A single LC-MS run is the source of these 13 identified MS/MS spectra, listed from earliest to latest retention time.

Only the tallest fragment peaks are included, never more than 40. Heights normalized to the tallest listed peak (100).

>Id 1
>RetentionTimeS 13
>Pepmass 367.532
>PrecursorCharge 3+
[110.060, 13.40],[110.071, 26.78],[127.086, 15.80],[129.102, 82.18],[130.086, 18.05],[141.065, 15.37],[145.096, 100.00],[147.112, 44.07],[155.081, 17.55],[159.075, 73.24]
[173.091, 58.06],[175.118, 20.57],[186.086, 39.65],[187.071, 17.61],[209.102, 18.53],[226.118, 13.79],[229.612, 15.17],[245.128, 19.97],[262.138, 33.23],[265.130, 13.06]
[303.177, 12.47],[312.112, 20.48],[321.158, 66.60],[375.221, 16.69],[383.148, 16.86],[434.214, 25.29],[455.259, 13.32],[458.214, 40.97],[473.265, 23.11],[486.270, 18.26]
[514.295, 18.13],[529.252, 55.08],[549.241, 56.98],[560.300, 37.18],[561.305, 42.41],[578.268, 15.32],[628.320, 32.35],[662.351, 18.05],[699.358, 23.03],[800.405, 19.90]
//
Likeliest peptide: KTATAVAHC[+71.0371]K (confidence 90%)
What each peak is: 110.071 = Imm-H, 129.102 = y1-H2O, 130.086 = y1-NH3, 147.112 = y1, 229.612 = y3++, 265.130 = y4++, 321.158 = y2, 383.148 = int AHC[+71.0371], 455.259 = b5-H2O, 458.214 = y3, 473.265 = b5, 529.252 = y4, 628.320 = y5, 699.358 = y6, 800.405 = y7

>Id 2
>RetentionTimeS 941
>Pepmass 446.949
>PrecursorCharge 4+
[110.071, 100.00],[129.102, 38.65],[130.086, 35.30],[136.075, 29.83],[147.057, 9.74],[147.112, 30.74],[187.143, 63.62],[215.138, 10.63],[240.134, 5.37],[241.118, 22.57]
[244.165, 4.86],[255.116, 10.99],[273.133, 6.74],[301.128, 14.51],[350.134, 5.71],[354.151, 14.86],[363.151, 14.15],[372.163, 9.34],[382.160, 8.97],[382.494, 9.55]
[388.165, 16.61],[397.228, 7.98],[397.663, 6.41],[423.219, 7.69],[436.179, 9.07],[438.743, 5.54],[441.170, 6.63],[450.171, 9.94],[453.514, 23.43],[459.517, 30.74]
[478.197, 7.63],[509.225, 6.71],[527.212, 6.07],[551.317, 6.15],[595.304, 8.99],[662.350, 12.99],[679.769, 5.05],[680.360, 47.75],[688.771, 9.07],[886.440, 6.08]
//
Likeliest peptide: HYAHTDC[+71.0371]PGHADYVK (confidence 90%)
What each peak is: 110.071 = Imm-H, 129.102 = y1-H2O, 130.086 = y1-NH3, 136.075 = Imm-Y, 147.112 = y1, 255.116 = b4++, 273.133 = a2, 301.128 = b2, 350.134 = int ADY, 354.151 = b3-H2O, 363.151 = b6++, 372.163 = b3, 441.170 = b7-H2O++, 450.171 = b7++, 459.517 = b12+++, 509.225 = b4, 527.212 = b9++, 595.304 = y5, 679.769 = b12-H2O++, 688.771 = b12++, 886.440 = y8

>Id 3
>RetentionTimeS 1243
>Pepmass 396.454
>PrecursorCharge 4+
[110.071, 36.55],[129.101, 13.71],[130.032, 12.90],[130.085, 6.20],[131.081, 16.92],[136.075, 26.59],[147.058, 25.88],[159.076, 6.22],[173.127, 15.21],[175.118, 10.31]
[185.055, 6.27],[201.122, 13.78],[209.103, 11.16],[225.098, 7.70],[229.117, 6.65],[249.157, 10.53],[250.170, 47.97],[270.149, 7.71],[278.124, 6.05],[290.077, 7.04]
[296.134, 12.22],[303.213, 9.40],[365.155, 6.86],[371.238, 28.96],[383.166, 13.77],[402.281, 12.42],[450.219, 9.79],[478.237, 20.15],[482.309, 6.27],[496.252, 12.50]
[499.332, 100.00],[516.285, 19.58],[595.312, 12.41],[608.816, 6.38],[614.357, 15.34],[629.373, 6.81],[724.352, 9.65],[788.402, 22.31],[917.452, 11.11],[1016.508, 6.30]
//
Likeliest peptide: ASAHSIVEC[+71.0371]DPVRK (confidence 90%)
What each peak is: 110.071 = Imm-H, 129.101 = y1-H2O, 130.085 = y1-NH3, 131.081 = a2, 159.076 = b2, 173.127 = int SI-CO, 201.122 = int SI, 209.103 = int AH, 225.098 = int HS, 229.117 = int VE, 250.170 = y4++, 278.124 = int SAH-H2O, 290.077 = int C[+71.0371]D, 296.134 = int SAH, 303.213 = y2, 383.166 = int SAHS, 402.281 = y3, 450.219 = y7-H2O++, 482.309 = y4-NH3, 499.332 = y4, 608.816 = y10++, 614.357 = y5, 788.402 = y6, 917.452 = y7, 1016.508 = y8

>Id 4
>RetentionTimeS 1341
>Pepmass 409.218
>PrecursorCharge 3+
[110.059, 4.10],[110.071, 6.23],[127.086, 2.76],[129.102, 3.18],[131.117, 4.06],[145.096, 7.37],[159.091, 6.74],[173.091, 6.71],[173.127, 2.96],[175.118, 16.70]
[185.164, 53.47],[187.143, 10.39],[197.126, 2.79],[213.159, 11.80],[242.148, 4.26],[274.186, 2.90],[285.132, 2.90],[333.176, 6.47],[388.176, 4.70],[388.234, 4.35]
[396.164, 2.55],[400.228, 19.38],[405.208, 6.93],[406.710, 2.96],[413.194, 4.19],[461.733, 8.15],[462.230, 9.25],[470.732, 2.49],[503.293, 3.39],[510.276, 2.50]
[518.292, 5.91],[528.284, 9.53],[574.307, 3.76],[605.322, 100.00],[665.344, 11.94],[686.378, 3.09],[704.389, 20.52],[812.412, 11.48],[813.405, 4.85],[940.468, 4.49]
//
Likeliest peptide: ATIQFHQPQR (confidence 99%)
Molecular formula: C54H84N18O15
Bond coverage: 7 of 9
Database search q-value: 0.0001
What each peak is: 110.071 = Imm-H, 145.096 = a2, 173.091 = b2, 175.118 = y1, 333.176 = y5++, 400.228 = y3, 406.710 = y6++, 413.194 = int QFH, 462.230 = y7-NH3++, 510.276 = y4-H2O, 528.284 = y4, 665.344 = y5, 812.412 = y6, 940.468 = y7

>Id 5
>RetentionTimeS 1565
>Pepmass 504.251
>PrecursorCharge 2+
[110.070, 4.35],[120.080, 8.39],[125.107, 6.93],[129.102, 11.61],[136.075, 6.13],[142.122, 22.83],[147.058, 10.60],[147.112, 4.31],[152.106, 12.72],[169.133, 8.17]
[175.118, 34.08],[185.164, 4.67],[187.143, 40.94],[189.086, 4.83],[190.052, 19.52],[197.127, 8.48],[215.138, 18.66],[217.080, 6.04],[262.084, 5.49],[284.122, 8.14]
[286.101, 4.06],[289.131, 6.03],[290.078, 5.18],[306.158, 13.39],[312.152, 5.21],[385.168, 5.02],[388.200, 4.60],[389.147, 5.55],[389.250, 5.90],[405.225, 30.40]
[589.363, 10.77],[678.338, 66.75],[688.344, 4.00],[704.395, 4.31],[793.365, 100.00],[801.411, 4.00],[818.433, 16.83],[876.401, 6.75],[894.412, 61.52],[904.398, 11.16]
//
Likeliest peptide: LTDC[+71.0371]VVMR (confidence 90%)
What each peak is: 175.118 = y1, 187.143 = a2, 189.086 = int TD-CO, 197.127 = b2-H2O, 215.138 = b2, 217.080 = int TD, 262.084 = int DC[+71.0371]-CO, 289.131 = y2-NH3, 290.078 = int DC[+71.0371], 306.158 = y2, 312.152 = b3-H2O, 388.200 = y3-NH3, 389.147 = int DC[+71.0371]V, 405.225 = y3, 678.338 = y5, 793.365 = y6, 876.401 = y7-H2O, 894.412 = y7

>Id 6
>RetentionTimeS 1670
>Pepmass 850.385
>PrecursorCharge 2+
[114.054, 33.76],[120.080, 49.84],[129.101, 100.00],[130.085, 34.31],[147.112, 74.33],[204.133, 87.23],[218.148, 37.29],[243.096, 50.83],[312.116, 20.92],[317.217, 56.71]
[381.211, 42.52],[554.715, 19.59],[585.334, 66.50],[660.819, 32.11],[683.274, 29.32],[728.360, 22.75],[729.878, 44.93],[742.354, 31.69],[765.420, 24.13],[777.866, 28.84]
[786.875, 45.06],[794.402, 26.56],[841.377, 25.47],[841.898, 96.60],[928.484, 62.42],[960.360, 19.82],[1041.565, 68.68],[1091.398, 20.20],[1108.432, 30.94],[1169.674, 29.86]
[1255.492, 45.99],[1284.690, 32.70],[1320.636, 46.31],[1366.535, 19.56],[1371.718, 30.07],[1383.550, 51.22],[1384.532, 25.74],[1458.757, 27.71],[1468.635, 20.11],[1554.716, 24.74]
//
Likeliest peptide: QSSSSRDDNMFQIGK (confidence 90%)
Molecular formula: C68H110N22O27S
Bond coverage: 5 of 14
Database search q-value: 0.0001
What each peak is: 120.080 = Imm-F, 129.101 = y1-H2O, 130.085 = y1-NH3, 147.112 = y1, 204.133 = y2, 317.217 = y3, 554.715 = b10++, 683.274 = b12-H2O++, 841.377 = precursor-H2O++, 960.360 = b9-NH3, 1091.398 = b10-NH3, 1108.432 = b10, 1255.492 = b11, 1366.535 = b12-NH3, 1383.550 = b12

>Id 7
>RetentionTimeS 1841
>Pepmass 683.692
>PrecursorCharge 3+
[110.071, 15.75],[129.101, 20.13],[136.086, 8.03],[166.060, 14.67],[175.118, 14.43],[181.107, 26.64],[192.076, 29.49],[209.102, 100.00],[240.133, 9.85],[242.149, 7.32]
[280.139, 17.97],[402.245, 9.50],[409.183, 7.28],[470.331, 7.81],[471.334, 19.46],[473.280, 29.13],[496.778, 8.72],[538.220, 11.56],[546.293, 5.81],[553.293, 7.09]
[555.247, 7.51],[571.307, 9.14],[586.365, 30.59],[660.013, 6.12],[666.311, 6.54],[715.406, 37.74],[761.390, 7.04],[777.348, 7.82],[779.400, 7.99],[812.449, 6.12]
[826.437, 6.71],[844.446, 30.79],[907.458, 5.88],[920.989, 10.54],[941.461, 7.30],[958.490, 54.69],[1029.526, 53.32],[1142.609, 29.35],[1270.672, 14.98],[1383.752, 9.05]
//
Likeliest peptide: AHAEEKLQLANEEIAQVR (confidence 99%)
Molecular formula: C87H145N27O30
Bond coverage: 16 of 17
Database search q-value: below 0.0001
What each peak is: 110.071 = Imm-H, 175.118 = y1, 181.107 = a2, 209.102 = b2, 242.149 = int LQ, 280.139 = b3, 402.245 = y3, 409.183 = b4, 473.280 = y4, 538.220 = b5, 546.293 = b10++, 586.365 = y5, 660.013 = y17+++, 666.311 = b6, 715.406 = y6, 761.390 = b7-H2O, 779.400 = b7, 826.437 = y7-H2O, 844.446 = y7, 907.458 = b8, 920.989 = y16++, 941.461 = y8-NH3, 958.490 = y8, 1029.526 = y9, 1142.609 = y10, 1270.672 = y11, 1383.752 = y12

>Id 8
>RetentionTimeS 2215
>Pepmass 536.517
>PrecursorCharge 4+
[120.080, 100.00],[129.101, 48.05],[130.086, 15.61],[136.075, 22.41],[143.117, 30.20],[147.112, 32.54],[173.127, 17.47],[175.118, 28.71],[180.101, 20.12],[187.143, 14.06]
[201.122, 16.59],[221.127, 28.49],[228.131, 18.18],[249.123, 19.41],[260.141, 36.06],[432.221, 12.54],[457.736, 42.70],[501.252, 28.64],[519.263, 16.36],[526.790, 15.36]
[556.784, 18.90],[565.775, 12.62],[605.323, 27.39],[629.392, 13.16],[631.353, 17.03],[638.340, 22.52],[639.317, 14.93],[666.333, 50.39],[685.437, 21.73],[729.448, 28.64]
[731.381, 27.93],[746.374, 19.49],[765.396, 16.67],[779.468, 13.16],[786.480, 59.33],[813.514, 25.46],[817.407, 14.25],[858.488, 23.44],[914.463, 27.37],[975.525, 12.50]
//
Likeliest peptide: SRGFAFVTFESPADAKDAAR (confidence 99%)
Molecular formula: C95H143N27O30
Bond coverage: 12 of 19
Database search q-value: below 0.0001
What each peak is: 120.080 = Imm-F, 173.127 = int VT-CO, 175.118 = y1, 201.122 = int VT, 221.127 = int TF-CO, 249.123 = int TF, 260.141 = b5++, 432.221 = y4, 457.736 = y9++, 501.252 = y10++, 519.263 = b5, 565.775 = y11++, 631.353 = y6, 638.340 = a6, 639.317 = y12++, 666.333 = b6, 746.374 = y7, 765.396 = b7, 817.407 = y8, 914.463 = y9

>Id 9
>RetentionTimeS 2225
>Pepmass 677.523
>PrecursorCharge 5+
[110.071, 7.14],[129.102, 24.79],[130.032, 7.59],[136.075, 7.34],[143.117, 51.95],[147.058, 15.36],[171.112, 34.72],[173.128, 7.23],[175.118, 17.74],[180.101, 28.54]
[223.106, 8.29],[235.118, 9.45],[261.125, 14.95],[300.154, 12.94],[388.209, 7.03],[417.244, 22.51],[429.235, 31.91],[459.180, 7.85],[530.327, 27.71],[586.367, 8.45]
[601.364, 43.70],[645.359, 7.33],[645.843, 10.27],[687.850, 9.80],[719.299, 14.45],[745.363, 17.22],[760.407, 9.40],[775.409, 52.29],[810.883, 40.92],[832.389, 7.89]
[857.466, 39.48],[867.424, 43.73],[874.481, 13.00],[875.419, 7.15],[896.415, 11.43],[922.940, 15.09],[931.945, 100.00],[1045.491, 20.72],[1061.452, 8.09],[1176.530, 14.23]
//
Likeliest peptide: IM[+15.9949]QNTDPHSQEYVEHLKDEAQVC[+71.0371]AIIER (confidence 90%)
What each peak is: 110.071 = Imm-H, 136.075 = Imm-Y, 175.118 = y1, 261.125 = b2, 388.209 = y6++, 417.244 = y3, 459.180 = int QNTD, 530.327 = y4, 601.364 = y5, 719.299 = b6, 775.409 = y6, 874.481 = y7

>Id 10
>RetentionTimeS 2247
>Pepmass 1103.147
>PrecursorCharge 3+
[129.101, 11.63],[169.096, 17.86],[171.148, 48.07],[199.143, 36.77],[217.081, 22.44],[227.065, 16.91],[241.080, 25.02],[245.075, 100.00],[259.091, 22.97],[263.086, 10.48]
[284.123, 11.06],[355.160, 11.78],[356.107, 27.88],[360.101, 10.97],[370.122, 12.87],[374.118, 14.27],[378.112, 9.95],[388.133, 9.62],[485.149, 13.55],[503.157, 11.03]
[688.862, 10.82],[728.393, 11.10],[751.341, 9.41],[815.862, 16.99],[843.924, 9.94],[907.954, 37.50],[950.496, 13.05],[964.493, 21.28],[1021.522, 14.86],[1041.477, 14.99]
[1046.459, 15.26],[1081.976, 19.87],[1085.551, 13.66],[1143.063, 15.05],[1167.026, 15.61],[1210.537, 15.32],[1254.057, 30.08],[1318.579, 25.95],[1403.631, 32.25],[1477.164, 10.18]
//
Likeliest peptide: VVANSKESYELRYFQINQDEEEEEDED (confidence 90%)
Molecular formula: C140H207N35O58
Bond coverage: 11 of 26
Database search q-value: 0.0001
What each peak is: 171.148 = a2, 199.143 = b2, 217.081 = int ES, 241.080 = int EE-H2O, 245.075 = y2-H2O, 259.091 = int EE, 263.086 = y2, 356.107 = int DEE-H2O, 360.101 = y3-H2O, 370.122 = int EEE-H2O, 374.118 = int DEE, 378.112 = y3, 388.133 = int EEE, 503.157 = int DEEE, 688.862 = b12++, 728.393 = b7, 843.924 = b14++, 907.954 = b15++, 964.493 = b16++, 1021.522 = b17++, 1085.551 = b18++, 1143.063 = b19++

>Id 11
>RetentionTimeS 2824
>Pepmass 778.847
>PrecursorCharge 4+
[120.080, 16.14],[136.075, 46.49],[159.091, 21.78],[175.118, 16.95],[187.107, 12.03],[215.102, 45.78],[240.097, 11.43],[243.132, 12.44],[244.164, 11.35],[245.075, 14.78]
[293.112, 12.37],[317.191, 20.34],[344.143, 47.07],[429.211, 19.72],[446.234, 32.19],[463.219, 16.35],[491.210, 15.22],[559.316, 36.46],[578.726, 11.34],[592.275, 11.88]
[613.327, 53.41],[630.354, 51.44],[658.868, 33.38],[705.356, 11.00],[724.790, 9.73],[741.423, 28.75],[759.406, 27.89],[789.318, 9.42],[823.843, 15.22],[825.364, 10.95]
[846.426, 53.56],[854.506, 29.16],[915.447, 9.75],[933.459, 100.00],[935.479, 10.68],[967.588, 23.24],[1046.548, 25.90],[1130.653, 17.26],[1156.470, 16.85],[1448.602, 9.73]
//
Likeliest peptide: VDEFPLC[+71.0371]GHM[+15.9949]VSDEYEQLSSEALEAAR (confidence 90%)
What each peak is: 120.080 = Imm-F, 136.075 = Imm-Y, 175.118 = y1, 187.107 = a2, 215.102 = b2, 243.132 = int LE, 245.075 = int DE, 293.112 = int EY, 317.191 = y3, 344.143 = b3, 429.211 = y4-NH3, 446.234 = y4, 463.219 = a4, 491.210 = b4, 559.316 = y5, 613.327 = y6-NH3, 630.354 = y6, 823.843 = b14++, 846.426 = y8, 915.447 = y9-H2O, 933.459 = y9, 1046.548 = y10

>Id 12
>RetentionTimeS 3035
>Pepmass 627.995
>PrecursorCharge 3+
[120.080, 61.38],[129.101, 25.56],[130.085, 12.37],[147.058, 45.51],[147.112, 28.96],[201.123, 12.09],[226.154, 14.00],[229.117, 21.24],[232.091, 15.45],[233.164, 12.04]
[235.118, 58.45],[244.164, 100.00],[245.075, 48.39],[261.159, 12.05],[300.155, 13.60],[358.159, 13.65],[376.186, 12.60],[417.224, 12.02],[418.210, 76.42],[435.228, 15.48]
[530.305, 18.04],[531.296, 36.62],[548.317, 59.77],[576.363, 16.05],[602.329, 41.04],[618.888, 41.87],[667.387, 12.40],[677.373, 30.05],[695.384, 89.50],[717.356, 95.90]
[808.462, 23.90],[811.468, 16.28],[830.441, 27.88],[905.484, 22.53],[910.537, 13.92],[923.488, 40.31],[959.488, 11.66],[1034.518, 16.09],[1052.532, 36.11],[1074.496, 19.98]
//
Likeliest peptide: HPSIIFIDELDALC[+71.0371]PK (confidence 90%)
What each peak is: 120.080 = Imm-F, 129.101 = y1-H2O, 130.085 = y1-NH3, 147.112 = y1, 201.123 = int SI, 226.154 = y2-H2O, 229.117 = int ID, 233.164 = int IF-CO, 235.118 = b2, 244.164 = y2, 245.075 = int DE, 261.159 = int IF, 300.155 = int LDA, 358.159 = int IDE, 376.186 = int FID, 417.224 = b4-H2O, 418.210 = y3, 435.228 = b4, 530.305 = b5-H2O, 531.296 = y4, 548.317 = b5, 602.329 = y5, 667.387 = a6, 677.373 = b6-H2O, 695.384 = b6, 717.356 = y6, 808.462 = b7, 830.441 = y7, 905.484 = b8-H2O, 923.488 = b8, 959.488 = y8, 1034.518 = b9-H2O, 1052.532 = b9, 1074.496 = y9

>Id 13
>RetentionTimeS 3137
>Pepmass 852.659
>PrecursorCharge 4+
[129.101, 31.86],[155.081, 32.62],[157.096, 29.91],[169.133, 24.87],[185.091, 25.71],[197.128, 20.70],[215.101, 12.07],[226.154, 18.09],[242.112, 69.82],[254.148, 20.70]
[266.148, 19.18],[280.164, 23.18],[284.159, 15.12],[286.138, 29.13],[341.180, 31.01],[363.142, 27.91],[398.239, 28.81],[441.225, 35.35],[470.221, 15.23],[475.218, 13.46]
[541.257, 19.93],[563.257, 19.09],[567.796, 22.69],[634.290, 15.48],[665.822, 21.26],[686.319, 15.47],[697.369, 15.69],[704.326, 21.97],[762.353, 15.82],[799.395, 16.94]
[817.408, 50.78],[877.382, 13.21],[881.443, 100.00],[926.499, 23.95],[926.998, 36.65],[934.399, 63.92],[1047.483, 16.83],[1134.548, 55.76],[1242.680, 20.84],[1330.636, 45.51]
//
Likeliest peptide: (ac)-AAGVEAAAEVAATEIKM(ox)EEESGAPGVPSGNGAPGPK (confidence 90%)
Molecular formula: C143H231N39O55S
Bond coverage: 8 of 35
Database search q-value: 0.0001
What each peak is: 129.101 = y1-H2O, 157.096 = a2, 185.091 = b2, 226.154 = y2-H2O, 242.112 = b3, 254.148 = int PGV, 284.159 = y3-NH3, 286.138 = int GVE, 341.180 = b4, 398.239 = y4, 441.225 = y10++, 470.221 = b5, 541.257 = b6, 567.796 = y13++, 881.443 = y10

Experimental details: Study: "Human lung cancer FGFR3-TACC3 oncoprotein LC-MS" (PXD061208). The sample is from Homo sapiens. Sample conditions: strain: A549; material: cell lysate immunoprecipitate; extract: anti-FLAG immunoprecipitation. Proteins were cut into peptides with trypsin. The instrument was Orbitrap Exploris 480, and the fragmentation method was HCD.